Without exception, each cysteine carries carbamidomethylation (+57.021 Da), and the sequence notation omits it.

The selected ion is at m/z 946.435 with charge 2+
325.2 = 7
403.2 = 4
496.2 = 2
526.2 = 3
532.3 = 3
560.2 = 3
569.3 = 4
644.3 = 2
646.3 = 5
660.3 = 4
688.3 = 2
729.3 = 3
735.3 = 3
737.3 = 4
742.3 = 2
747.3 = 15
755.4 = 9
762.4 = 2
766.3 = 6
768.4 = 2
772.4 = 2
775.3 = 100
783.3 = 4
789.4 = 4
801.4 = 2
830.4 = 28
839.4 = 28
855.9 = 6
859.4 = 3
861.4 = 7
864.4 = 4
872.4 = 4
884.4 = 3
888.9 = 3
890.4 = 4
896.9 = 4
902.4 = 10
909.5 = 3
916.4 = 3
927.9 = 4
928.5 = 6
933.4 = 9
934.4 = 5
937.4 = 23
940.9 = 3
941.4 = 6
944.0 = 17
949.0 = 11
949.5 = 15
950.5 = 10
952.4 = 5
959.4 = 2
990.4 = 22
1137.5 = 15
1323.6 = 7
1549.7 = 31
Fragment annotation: 325.2 b3-H2O, 403.2 y2, 532.3 y3, 569.3 b5, 660.3 y4, 729.3 y5-H2O, 737.3 b6-H2O, 747.3 y5, 755.4 b6, 775.3 y11++, 830.4 y12-H2O++, 839.4 y12++, 884.4 b7-H2O, 902.4 b7, 916.4 y6-NH3, 933.4 y6, 934.4 y6 13C, 937.4 parent-H2O++, 941.4 b8-H2O, 959.4 b8, 990.4 y7, 1137.5 y8, 1323.6 y9, 1549.7 y11
Top hit: LTQPEWFGWSQEK[Succinyl]R
Match confidence: highly likely
Not ruled out: none found
Mods: succinylation on K13 | Theoretical neutral mass: 1890.8901 Da | Explained intensity: 69% | Bonds covered: 10 of 13 | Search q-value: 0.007 | Stretches of unproven order: L1-T2, P4-E5, K13-R14

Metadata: The digestion used trypsin. Fragment masses are of low resolution, good to about 0.5 m/z.